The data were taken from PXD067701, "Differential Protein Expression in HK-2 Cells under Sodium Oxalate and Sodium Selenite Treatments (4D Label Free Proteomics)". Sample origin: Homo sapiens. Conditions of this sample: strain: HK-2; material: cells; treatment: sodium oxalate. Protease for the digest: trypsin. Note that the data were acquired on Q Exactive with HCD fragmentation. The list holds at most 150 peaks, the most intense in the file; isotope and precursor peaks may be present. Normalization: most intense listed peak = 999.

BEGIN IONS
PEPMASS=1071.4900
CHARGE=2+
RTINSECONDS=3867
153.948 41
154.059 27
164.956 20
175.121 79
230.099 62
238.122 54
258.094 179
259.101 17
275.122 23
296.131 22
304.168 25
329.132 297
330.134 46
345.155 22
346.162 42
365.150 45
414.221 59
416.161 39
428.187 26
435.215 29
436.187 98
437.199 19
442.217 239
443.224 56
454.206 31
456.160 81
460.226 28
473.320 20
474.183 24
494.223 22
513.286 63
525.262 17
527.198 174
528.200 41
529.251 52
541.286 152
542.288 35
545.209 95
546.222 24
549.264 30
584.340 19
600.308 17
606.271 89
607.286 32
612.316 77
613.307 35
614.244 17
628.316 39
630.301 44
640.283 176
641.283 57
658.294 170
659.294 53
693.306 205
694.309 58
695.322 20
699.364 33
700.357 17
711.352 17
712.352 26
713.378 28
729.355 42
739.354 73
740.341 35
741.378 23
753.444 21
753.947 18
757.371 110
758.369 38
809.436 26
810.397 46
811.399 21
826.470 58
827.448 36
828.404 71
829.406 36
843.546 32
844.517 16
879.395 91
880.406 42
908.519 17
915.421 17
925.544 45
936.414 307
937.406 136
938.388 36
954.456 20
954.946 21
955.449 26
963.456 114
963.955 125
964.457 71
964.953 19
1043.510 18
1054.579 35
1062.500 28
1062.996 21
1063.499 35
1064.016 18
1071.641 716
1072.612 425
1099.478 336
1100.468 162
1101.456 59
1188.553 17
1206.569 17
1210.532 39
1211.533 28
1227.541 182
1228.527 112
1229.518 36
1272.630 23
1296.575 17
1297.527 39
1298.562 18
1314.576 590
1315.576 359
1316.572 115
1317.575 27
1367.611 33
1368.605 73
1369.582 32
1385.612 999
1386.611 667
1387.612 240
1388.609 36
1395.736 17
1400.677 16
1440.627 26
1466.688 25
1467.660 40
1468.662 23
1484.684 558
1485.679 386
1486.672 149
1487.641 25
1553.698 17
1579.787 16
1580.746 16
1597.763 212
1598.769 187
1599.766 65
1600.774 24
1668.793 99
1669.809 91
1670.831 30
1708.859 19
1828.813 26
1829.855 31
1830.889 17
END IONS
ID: ESPC(cam)ALVASQYGWSGNMER
Reliability: 0.99
Monoisotopic mass: 2140.9306 Da | Share of listed intensity explained: 73% | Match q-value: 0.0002 | Neutral mass: 2140.965 Da | Order not fixed by the main ion series: E1-S2, G15-N16
Fragment annotation: y1 (175.121), int PC(cam)-CO (230.099), int PC(cam) (258.094), b3-H2O (296.131), y2 (304.168), int PC(cam)A (329.132), int PC(cam)A M+1 (330.134), y3 (435.215), int SQYG (436.187), int PC(cam)AL (442.217), int PC(cam)AL M+1 (443.224), b4-H2O (456.160), b5-H2O (527.198), b5-H2O M+1 (528.200), int PC(cam)ALV (541.286), int PC(cam)ALV M+1 (542.288), b5 (545.209), y5 (606.271), a6 (630.301), b6-H2O (640.283), b6-H2O M+1 (641.283), b6 (658.294), b6 M+1 (659.294), y6 (693.306), y6 M+1 (694.309), b7-H2O (739.354), b7 (757.371), b7 M+1 (758.369), b8-H2O (810.397), b8-H2O M+1 (811.399), b8 (828.404), b8 M+1 (829.406), y7 (879.395), y7 M+1 (880.406), b9 (915.421), y8 (936.414), y17-H2O++ (954.456), y17-NH3++ (954.946), y17-NH3++ M+1 (955.449), y17++ (963.456), y17++ M+1 (963.955), y17++ M+2 (964.457), y17++ M+3 (964.953), b10 (1043.510), precursor-H2O++ (1062.500), precursor-H2O++ M+1 (1062.996), precursor-H2O++ M+2 (1063.499), y9 (1099.478), b11-H2O (1188.553), b11 (1206.569), y10-NH3 (1210.532), y10-NH3 M+1 (1211.533), y10 (1227.541), y11-H2O (1296.575), y11-NH3 (1297.527), y11 (1314.576), y11 M+1 (1315.576), y11 M+2 (1316.572), y11 M+3 (1317.575), y12-H2O (1367.611), y12-NH3 (1368.605), y12 (1385.612), y12 M+1 (1386.611), y12 M+2 (1387.612), y12 M+3 (1388.609), y13-H2O (1466.688), y13-NH3 (1467.660), y13-NH3 M+1 (1468.662), y13 (1484.684), y13 M+1 (1485.679), y13 M+2 (1486.672), y14-NH3 (1580.746), y14 (1597.763), y14 M+1 (1598.769), y14 M+2 (1599.766), y14 M+3 (1600.774), y15 (1668.793), y15 M+1 (1669.809), y16 (1828.813)